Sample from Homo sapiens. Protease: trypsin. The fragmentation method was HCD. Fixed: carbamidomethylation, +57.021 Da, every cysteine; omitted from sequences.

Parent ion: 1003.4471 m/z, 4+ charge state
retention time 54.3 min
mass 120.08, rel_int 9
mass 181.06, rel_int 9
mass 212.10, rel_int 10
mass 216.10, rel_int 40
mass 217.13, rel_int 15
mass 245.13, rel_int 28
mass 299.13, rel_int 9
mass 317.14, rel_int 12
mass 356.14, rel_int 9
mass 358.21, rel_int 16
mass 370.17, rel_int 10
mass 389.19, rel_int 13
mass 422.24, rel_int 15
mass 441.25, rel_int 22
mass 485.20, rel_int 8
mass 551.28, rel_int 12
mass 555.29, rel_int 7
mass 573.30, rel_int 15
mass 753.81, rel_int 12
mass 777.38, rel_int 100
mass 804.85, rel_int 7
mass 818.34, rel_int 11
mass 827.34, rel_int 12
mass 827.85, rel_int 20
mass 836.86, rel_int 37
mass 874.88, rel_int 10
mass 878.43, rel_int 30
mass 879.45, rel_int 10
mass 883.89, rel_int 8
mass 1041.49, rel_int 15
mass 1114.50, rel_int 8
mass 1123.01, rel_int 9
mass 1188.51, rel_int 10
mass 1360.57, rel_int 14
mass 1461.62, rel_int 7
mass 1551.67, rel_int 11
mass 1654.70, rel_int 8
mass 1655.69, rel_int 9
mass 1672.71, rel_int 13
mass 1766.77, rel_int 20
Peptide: SQTAEYMQSHVEDFLPFLTNPNTGDM[Oxidation]YTPEEFQK, probability 90%
Modifications: oxidation on M26 | Elemental formula: C177H256N42O61S2 | Calculated monoisotopic mass: 4009.7663 Da | Matched intensity: 90% | Cleavages seen: 14 of 33 | From protein: Deubiquitinase OTUD6B (OTUD6B, Q8N6M0) | Position in protein: 181-214 | Organism: Homo sapiens | Residues whose order the peaks leave open: S1-Q2, A4-D13, P16-N20, P21-N22, G24-D25, P29-E30, F32-K34
Peak assignments: 777.38 (y6) | 216.10 (b2) | 836.86 (y14++) | 878.43 (y7) | 245.13 (int PF) | 827.85 (y14-H2O++) | 1766.77 (b15) | 358.21 (int FLP) | 422.24 (y3) | 573.30 (int PFLTN) | 217.13 (int PF-CO) | 1041.49 (y8) | 1360.57 (y11) | 389.19 (y6++) | 1672.71 (y14) | 827.34 (b14++) | 317.14 (b3) | 753.81 (b13++) | 551.28 (y4) | 818.34 (b14-H2O++) | 370.17 (b4-H2O) | 1188.51 (y9) | 874.88 (b15-H2O++) | 212.10 (int NP) | 1655.69 (y14-NH3) | 120.08 (immonium F) | 356.14 (int PEE) | 299.13 (b3-H2O) | 1123.01 (y19++) | 883.89 (b15++) | 485.20 (int PNTGD) | 1654.70 (y14-H2O) | 1114.50 (y19-NH3++) | 1461.62 (y12)